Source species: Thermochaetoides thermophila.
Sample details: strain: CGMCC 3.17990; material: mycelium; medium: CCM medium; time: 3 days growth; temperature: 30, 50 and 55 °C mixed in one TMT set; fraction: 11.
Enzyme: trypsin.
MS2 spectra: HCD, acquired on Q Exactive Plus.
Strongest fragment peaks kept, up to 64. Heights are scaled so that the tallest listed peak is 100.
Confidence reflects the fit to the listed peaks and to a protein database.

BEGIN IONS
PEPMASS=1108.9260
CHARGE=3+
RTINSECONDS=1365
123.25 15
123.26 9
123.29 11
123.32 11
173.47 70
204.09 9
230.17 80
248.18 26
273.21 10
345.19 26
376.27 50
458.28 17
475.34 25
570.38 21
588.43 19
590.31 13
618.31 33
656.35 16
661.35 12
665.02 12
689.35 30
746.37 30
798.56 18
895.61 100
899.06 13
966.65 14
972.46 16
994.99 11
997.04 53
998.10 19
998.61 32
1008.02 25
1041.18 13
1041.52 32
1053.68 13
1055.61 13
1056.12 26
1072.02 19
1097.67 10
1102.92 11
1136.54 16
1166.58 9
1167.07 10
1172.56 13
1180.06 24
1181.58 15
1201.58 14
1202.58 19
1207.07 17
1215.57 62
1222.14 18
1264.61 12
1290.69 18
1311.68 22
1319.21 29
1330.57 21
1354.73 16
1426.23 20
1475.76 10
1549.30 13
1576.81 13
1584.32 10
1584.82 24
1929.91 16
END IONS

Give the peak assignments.
mz,ion
376.27,y1 +K(+229.16)
475.34,y2 +V
588.43,y3 +L
798.56,y5 +PL
895.61,y6 +P
966.65,y7 +A
1053.68,y8 +S
998.10,y14^2
1055.61,y15^2 +D
345.19,b1 +(+229.16)-D
458.28,b2 +L
618.31,b3 +C(+57.02)
689.35,b4 +A
746.37,b5 +G
972.46,b7 +PE
1330.57,b10 +QDD
1072.02,b15^2
1136.54,b16^2 +E
1180.06,b17^2 +S
1207.07,b18-NH3^2
590.31,a3
661.35,a4
1102.92,parent-H2O^3
230.17,intact tag
998.61,y14^2 13C
1056.12,y15^2 13C

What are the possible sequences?
(+229.16)-DLC(+57.02)AGPEQDDAQQK(+229.16)QESAPPLLVK(+229.16)
Certainty: almost certain
Next best: none

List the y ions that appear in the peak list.
y1, y2, y3, y5, y6, y7, y8, y14 and y15.